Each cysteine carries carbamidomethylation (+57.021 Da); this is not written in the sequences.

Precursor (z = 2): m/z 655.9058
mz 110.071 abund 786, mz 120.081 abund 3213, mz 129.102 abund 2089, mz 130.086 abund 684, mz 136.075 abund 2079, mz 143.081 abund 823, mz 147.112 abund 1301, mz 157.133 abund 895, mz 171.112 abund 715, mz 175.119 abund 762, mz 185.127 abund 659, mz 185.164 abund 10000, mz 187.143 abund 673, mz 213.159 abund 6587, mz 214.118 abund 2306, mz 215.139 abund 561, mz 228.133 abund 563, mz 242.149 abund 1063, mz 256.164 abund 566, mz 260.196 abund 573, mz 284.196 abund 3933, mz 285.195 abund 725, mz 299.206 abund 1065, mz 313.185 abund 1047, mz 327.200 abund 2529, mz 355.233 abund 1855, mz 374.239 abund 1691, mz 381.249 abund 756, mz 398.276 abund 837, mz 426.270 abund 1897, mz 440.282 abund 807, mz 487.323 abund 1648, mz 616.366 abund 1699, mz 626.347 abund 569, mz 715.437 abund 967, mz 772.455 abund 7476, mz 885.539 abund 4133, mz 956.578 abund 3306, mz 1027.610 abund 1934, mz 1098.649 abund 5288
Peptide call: LVAAALGVELNLK
Match probability: 99%
Alternative assignments: none
Calculated mass: 1309.7969 Da | Precursor error: +0.1 ppm | Intensity explained: 85% | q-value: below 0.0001 | Protein match: Uncharacterized protein (100114423, A0A7M6UDL5) | Organism: Nasonia vitripennis
Peak labels:
mz 110.071 abund 786 none, mz 120.081 abund 3213 none, mz 129.102 abund 2089 y1-H2O, mz 130.086 abund 684 y1-NH3, mz 136.075 abund 2079 none, mz 143.081 abund 823 AA internal, mz 147.112 abund 1301 y1, mz 157.133 abund 895 AL-CO internal, mz 171.112 abund 715 VA internal, mz 175.119 abund 762 none, mz 185.127 abund 659 AL internal, mz 185.164 abund 10000 a2, mz 187.143 abund 673 none, mz 213.159 abund 6587 b2, mz 214.118 abund 2306 AAA internal, mz 215.139 abund 561 none, mz 228.133 abund 563 LN internal, mz 242.149 abund 1063 VAA internal, mz 256.164 abund 566 AAL internal, mz 260.196 abund 573 y2, mz 284.196 abund 3933 b3, mz 285.195 abund 725 none, mz 299.206 abund 1065 none, mz 313.185 abund 1047 VAAA internal, mz 327.200 abund 2529 AAAL internal, mz 355.233 abund 1855 b4, mz 374.239 abund 1691 y3, mz 381.249 abund 756 none, mz 398.276 abund 837 a5, mz 426.270 abund 1897 b5, mz 440.282 abund 807 none, mz 487.323 abund 1648 y4, mz 616.366 abund 1699 y5, mz 626.347 abund 569 none, mz 715.437 abund 967 y6, mz 772.455 abund 7476 y7, mz 885.539 abund 4133 y8, mz 956.578 abund 3306 y9, mz 1027.610 abund 1934 y10, mz 1098.649 abund 5288 y11

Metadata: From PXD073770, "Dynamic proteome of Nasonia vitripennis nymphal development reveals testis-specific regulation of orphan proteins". The sample analysed here came from Nasonia vitripennis. Digestion was done with trypsin. The mass spectrometer was Q Exactive HF.